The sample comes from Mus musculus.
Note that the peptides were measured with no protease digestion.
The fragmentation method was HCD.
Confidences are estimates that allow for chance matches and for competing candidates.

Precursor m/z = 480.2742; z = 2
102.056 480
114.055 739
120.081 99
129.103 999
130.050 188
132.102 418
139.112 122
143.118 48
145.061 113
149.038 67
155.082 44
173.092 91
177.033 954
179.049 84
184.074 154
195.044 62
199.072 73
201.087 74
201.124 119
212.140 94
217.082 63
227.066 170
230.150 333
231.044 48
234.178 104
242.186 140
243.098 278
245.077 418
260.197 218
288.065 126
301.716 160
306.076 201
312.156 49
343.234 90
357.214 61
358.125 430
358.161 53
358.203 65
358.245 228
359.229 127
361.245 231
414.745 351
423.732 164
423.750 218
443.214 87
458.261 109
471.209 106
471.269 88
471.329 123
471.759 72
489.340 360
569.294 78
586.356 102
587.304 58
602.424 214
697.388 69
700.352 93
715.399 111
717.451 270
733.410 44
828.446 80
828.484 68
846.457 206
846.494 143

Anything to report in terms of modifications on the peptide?
Yes: acetylation on the N-terminus.

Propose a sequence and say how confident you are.
1. [Acetyl]-AEDIKTKI [99%]

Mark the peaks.
102.056	Imm-E
114.055	b1
132.102	y1
212.140	internal KT-H2O
217.082	internal ED-CO
227.066	internal ED-H2O
230.150	internal KT
242.186	y2-H2O
243.098	b2
245.077	internal ED
260.197	y2
301.716	y5²⁺
343.234	y3-H2O
357.214	internal DIK
358.125	b3
358.161	internal EDI
358.245	internal KTK
359.229	y6²⁺
361.245	y3
414.745	y7-H2O²⁺
423.750	y7²⁺
443.214	a4
458.261	internal DIKT
471.209	b4
471.269	precursor-H2O²⁺
471.329	y4-H2O
471.759	precursor-NH3²⁺
489.340	y4
602.424	y5
700.352	b6
717.451	y6
828.446	b7
828.484	y7-H2O
846.494	y7

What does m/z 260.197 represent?
The annotation at m/z 260.197 is y2, which stands for the last 2 residues (KI), charge 1+.

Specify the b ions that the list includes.
b1, b2, b3, b4, b6 and b7.

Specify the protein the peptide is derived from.
Cytochrome c oxidase subunit 6B1 (Cox6b1, P56391), residues 2 to 9.